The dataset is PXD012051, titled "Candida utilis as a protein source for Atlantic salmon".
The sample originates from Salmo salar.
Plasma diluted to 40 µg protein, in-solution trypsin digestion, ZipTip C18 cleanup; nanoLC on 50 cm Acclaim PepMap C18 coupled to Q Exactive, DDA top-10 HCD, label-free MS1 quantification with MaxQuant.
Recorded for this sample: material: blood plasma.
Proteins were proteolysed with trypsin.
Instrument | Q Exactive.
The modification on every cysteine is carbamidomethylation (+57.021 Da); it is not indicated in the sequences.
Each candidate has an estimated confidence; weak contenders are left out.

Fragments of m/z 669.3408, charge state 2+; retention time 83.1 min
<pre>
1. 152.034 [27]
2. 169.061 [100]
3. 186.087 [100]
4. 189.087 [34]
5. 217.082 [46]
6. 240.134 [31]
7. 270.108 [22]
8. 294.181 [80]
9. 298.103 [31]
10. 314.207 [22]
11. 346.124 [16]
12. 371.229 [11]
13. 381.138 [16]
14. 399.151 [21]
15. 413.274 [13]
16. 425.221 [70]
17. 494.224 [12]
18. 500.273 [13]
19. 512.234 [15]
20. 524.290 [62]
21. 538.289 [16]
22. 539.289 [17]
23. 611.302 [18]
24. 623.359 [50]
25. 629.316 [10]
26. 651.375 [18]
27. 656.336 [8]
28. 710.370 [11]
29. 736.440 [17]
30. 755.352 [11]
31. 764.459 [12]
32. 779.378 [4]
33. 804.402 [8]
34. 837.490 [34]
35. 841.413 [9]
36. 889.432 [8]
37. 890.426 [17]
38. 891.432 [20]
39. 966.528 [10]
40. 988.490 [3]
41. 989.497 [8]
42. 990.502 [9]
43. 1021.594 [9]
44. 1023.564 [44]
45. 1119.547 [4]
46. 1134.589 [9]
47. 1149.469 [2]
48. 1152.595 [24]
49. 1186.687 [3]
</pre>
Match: GQEGETIVVMFK
Reliability: near certain
Lower-ranked matches: none close
Modified residues: none
Monoisotopic mass: 1336.6697 Da
Share of listed intensity explained: 54%
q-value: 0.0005
Organism: Salmo salar
Measured neutral mass: 1336.667 Da
Residues the ladder does not order: G1-Q2, E3-G4, F11-K12
Peak assignments: b2-NH3 (169.061) | b2 (186.087) | y2 (294.181) | b3-NH3 (298.103) | TIV internal (314.207) | TIVV internal (413.274) | y3 (425.221) | y4 (524.290) | y5 (623.359) | y6 (736.440) | y7 (837.490) | y8 (966.528) | y10-H2O (1134.589) | y10 (1152.595)